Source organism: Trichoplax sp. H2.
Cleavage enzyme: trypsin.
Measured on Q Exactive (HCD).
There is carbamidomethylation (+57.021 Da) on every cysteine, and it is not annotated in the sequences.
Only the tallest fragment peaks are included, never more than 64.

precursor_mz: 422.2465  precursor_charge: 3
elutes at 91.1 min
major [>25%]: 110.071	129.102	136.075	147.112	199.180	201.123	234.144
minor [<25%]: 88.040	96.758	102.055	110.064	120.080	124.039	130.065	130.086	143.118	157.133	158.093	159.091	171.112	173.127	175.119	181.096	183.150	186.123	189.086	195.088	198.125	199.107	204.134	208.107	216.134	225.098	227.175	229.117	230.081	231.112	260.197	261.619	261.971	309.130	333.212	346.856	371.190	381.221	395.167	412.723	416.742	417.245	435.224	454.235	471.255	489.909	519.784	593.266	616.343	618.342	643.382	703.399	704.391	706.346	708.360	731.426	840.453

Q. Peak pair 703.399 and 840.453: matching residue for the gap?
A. A residue mass of 137.059, that of histidine (H), matches the observed gap of 137.054.

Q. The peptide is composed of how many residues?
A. Residues: 12.

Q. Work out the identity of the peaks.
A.
| m/z | ion |
|---|---|
| 147.112 | y1 +K |
| 234.144 | y2 +S |
| 333.212 | y3 +V |
| 703.399 | y7 |
| 840.453 | y8 +H |
| 471.255 | y9^2+ +T |
| 519.784 | y10^2+ +P |
| 346.856 | y10^3+ |
| 227.175 | b2 +LL |
| 129.102 | y1-H2O |
| 130.086 | y1-NH3 |
| 216.134 | y2-H2O |
| 199.180 | a2 |
| 171.112 | PT-CO internal |
| 181.096 | PT-H2O internal |
| 195.088 | HG internal |
| 199.107 | PT internal |
| 371.190 | GEAI internal |
| 395.167 | HGEA internal |
| 593.266 | PTHGEA internal |
| 102.055 | imm(E) |
| 110.071 | imm(H) |

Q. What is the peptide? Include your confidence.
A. LLPTHGEAIVSK
Posterior probability: 99%
Next best: none close